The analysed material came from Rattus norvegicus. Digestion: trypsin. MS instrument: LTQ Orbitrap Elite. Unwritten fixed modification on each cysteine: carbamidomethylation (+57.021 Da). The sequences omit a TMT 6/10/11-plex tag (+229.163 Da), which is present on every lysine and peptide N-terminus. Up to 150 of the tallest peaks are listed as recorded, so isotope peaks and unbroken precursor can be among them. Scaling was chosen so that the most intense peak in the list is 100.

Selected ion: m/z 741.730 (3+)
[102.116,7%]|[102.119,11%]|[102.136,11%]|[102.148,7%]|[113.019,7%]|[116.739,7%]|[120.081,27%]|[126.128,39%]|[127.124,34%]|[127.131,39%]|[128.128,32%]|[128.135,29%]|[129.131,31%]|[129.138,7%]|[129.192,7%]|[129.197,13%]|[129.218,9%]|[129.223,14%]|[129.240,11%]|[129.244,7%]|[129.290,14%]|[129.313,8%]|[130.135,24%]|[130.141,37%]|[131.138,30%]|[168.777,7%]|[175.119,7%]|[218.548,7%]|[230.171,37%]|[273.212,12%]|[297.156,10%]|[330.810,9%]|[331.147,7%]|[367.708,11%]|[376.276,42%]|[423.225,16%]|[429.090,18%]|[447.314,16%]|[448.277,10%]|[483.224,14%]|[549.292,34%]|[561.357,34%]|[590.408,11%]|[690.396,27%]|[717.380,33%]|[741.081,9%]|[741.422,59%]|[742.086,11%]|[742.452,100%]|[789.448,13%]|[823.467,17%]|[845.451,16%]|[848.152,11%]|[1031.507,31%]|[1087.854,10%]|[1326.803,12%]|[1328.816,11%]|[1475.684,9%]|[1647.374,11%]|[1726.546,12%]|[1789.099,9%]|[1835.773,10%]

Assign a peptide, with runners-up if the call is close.
- SMTPAQADLEFLENAK | 99%

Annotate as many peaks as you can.
376.276 y1, 447.314 y2, 561.357 y3, 690.396 y4, 549.292 b3, 717.380 b5, 1031.507 b8, 297.156 internal PAQ, 483.224 internal PAQAD, 120.081 imm F, 230.171 tag ion, 126.128 reporter, 127.124 reporter, 127.131 reporter, 128.128 reporter, 128.135 reporter, 129.131 reporter, 129.138 reporter, 130.135 reporter, 130.141 reporter, 131.138 reporter

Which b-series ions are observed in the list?
b3, b5 and b8.